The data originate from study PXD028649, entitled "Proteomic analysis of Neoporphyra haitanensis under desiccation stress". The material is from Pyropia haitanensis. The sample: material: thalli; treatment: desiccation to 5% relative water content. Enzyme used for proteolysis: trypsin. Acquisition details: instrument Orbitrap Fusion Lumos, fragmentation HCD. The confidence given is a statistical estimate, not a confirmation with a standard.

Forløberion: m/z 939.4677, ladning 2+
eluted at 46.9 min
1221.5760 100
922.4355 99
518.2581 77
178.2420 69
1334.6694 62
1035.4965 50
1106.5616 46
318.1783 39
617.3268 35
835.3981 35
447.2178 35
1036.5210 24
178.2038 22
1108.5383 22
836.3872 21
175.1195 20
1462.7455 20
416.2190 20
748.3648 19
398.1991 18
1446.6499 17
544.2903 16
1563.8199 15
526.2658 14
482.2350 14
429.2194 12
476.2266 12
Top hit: LSNTQLDALSSMVAEGNK (99%)
Modified residues: none | Elemental formula: C77H132N22O30S | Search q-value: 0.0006 | Observed mass: 1876.921 Da | Specificity: one end was not made by the enzyme | Residues the ladder does not order: L1-T4, G16-K18
Identified fragments:
1221.5760 100 <y12>
922.4355 99 <y9>
518.2581 77 <y5>
178.2420 69 <unassigned>
1334.6694 62 <y13>
1035.4965 50 <y10>
1106.5616 46 <y11>
318.1783 39 <y3>
617.3268 35 <y6>
835.3981 35 <y8>
447.2178 35 <y4>
1036.5210 24 <unassigned>
178.2038 22 <unassigned>
1108.5383 22 <unassigned>
836.3872 21 <unassigned>
175.1195 20 <unassigned>
1462.7455 20 <y14>
416.2190 20 <b4>
748.3648 19 <y7>
398.1991 18 <b4-H2O>
1446.6499 17 <unassigned>
544.2903 16 <unassigned>
1563.8199 15 <unassigned>
526.2658 14 <b5-H2O>
482.2350 14 <unassigned>
429.2194 12 <unassigned>
476.2266 12 <unassigned>